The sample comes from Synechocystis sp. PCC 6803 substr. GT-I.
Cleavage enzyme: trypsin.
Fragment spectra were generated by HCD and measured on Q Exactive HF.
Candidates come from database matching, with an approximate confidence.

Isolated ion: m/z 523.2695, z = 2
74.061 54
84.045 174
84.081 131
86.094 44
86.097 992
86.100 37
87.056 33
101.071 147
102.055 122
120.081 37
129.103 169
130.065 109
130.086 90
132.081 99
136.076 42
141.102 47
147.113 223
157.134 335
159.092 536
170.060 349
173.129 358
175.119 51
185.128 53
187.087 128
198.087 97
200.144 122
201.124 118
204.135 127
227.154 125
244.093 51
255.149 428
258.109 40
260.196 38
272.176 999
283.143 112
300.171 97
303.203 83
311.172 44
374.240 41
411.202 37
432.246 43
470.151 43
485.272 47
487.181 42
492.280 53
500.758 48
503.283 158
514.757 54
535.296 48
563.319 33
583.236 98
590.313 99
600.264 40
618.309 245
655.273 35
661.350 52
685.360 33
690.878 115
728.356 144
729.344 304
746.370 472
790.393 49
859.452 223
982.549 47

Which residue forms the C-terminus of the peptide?
Lysine, symbol K.

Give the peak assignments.
272.18 -> a2; 86.10 -> immonium L/I; 159.09 -> immonium W; 746.37 -> y6; 729.34 -> y6-NH3; 618.31 -> y5; 859.45 -> y7; 147.11 -> y1; 84.05 -> immonium E-H2O; 129.10 -> y1-H2O; 503.28 -> y4; 101.07 -> immonium Q; 728.36 -> y6-H2O; 84.08 -> immonium K-NH3; 102.06 -> immonium E; 300.17 -> b2; 130.09 -> y1-NH3; 514.76 -> prec-NH3++; 244.09 -> internal QD; 485.27 -> y4-H2O; 487.18 -> internal QDEN; 374.24 -> y3; 260.20 -> y2; 411.20 -> b3-NH3; 655.27 -> b5-NH3; 87.06 -> immonium N

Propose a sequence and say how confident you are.
WIQDENIK
Match probability: 0.99
Competing matches: n/a
Probably co-isolated: SLSSTATQEASAEVGK [z=3] - 201.12 -> b2; 204.14 -> y2; 303.20 -> y3; 432.25 -> y4; 590.31 -> y6; 661.35 -> y7; 790.39 -> y8